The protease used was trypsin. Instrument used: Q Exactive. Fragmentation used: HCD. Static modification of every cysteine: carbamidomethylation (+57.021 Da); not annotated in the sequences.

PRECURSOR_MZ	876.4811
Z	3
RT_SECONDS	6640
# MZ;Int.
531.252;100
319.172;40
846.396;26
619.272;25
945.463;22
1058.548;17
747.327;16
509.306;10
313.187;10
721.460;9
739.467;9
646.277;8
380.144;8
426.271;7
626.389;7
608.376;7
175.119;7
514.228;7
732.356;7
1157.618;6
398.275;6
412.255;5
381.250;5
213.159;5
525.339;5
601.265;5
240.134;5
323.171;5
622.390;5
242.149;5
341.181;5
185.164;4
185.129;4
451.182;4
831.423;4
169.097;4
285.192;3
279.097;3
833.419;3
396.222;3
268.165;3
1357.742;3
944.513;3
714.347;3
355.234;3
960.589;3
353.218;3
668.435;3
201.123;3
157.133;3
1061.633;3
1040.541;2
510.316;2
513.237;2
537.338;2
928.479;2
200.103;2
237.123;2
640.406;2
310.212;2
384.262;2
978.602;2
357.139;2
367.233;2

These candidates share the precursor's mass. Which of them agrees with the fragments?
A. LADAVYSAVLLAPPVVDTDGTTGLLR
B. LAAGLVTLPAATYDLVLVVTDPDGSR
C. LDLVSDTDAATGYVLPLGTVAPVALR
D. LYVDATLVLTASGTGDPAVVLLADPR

The answer is LAAGLVTLPAATYDLVLVVTDPDGSR, option B. Matched b and y ions by option: 2 for A, 17 for B, 2 for C and 1 for D.

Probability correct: 0.99
Peak labels: 175.119 is y1, 319.172 is y3, 531.252 is y5, 646.277 is y6, 747.327 is y7, 846.396 is y8, 945.463 is y9, 1058.548 is y10, 1157.618 is y11, 185.129 is b2, 313.187 is b4, 426.271 is b5, 525.339 is b6, 626.389 is b7, 739.467 is b8, 978.602 is b11, 1357.742 is b14, 513.237 is y5-H2O, 514.228 is y5-NH3, 1040.541 is y10-H2O, 608.376 is b7-H2O, 721.460 is b8-H2O, 960.589 is b11-H2O, 1061.633 is b12-H2O, 157.133 is a2, 285.192 is a4, 398.275 is a5, 169.097 is int PA, 185.164 is int LV-CO, 200.103 is int AAG, 201.123 is int VT, 213.159 is int LV, 240.134 is int PAA, 242.149 is int AGL, 279.097 is int YD, 341.181 is int PAAT, 353.218 is int LPAA, 357.139 is int PDGS, 380.144 is int TYD, 451.182 is int ATYD, 619.272 is int PAATYD